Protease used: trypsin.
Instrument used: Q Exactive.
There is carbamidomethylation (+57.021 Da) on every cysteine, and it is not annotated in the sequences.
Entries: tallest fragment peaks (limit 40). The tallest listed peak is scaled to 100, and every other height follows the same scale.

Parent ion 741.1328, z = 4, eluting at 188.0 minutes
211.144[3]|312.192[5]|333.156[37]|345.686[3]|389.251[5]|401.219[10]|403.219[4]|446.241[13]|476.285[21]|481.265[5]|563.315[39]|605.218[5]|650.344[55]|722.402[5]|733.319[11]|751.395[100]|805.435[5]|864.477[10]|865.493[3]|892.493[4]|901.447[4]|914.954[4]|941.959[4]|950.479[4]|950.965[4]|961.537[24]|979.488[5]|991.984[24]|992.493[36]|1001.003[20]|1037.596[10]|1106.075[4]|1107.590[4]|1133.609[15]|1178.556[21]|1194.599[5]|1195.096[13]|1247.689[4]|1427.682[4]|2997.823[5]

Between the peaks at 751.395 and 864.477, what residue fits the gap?
It works out to 113.082, which fits leucine or isoleucine (L/I) (residue mass 113.084).

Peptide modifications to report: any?
None.

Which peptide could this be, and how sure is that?
  ANFIKPYNDDPFVGHLATPITSSSLTR - 99%

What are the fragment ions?
751.395 [y7+] | 650.344 [y6+] | 563.315 [y5+] | 333.156 [b3+] | 992.493 [b18-NH3++] | 961.537 [y9+] | 991.984 [b18-H2O++] | 476.285 [y4+] | 1178.556 [b10+] | 1001.003 [b18++] | 1133.609 [y11+] | 446.241 [b4+] | 1195.096 [y22++ iso1] | 401.219 [internal PFVG] | 864.477 [y8+] | 1194.599 [y22++] | 605.218 [internal PYNDD] | 312.192 [internal TPI] | 481.265 [y9++] | 389.251 [y3+] | 1106.075 [b20++] | 950.479 [b17++] | 892.493 [y17++] | 914.954 [b16++] | 941.959 [b17-NH3++] | 211.144 [internal PI]

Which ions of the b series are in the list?
b3, b4, b10, b16, b17, b18 and b20.